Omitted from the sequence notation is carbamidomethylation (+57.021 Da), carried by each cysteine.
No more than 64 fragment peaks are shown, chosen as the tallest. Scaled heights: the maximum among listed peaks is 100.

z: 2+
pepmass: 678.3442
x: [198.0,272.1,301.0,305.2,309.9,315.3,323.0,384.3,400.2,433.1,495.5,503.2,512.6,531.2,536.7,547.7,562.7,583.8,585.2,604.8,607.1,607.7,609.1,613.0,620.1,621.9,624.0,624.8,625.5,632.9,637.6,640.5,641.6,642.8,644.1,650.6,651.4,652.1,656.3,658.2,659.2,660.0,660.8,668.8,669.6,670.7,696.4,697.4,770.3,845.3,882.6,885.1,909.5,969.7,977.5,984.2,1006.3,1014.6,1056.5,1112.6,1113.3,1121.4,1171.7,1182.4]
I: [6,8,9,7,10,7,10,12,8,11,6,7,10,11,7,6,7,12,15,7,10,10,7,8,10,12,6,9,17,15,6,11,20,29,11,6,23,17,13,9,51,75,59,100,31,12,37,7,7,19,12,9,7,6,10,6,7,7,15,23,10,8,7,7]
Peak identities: 272.1 = a3, 503.2 = a6, 531.2 = b6, 585.2 = y11^2+, 660.0 = b7, 696.4 = y6, 697.4 = y6 isotope, 882.6 = y8, 969.7 = y9, 1056.5 = y10, 1112.6 = b11
Leading candidate: DALSSGEPVQQPK
Estimated confidence: 0.99
Molecular formula: C57H94N16O22
Matched intensity: 23%
Cleavages seen: 7 of 12
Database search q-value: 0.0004
Organism: Ceratopteris richardii
Order taken from the database: D1-A2, P8-Q11, P12-K13

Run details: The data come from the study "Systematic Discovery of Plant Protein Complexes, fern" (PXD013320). Taxon: Ceratopteris richardii. Recorded for this sample: run type: fraction series; material: frond extract; extract: native extract, size exclusion chromatography. Protease: trypsin. Measurements were performed with Orbitrap Fusion as the instrument. Fragment tolerance: 0.5 m/z.